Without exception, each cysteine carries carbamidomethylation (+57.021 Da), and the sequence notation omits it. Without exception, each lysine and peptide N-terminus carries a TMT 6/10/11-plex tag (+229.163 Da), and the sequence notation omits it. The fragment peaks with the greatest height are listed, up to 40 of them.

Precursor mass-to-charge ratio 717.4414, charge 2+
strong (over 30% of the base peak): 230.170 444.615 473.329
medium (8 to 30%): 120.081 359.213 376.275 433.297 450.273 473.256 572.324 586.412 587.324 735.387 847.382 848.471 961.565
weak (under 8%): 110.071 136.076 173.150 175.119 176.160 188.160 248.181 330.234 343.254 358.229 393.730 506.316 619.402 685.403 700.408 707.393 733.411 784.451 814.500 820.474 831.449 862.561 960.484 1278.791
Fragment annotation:
  376.275 y(1) +K
  473.329 y(2) +P
  586.412 y(3) +L
  862.561 y(5) +YL
  358.229 b(1) +Q
  473.256 b(2) +D
  572.324 b(3) +V
  735.387 b(4) +Y
  848.471 b(5) +L
  831.449 b(5)-NH3
  330.234 a(1)
  707.393 a(4)
  820.474 a(5)
  136.076 imm Y
  230.170 tag ion
Leading candidate: QDVYLLPK
Match probability: 0.99
Modified residues: only the fixed ones; Calculated monoisotopic mass: 1432.8695 Da; Error: -0.9 ppm; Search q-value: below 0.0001; Measured neutral mass: 1432.868 Da

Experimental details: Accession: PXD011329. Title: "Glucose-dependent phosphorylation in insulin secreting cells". Sample: Rattus norvegicus. Recorded for this sample: strain: INS-1E; material: cell lysate; medium: Krebs-Ringer bicarbonate HEPES buffer; multiplexed conditions: high glucose 16.7 mM and low glucose 2.5 mM at 5, 30 and 60 min. The sample was digested using trypsin. Which instrument? LTQ Orbitrap Elite.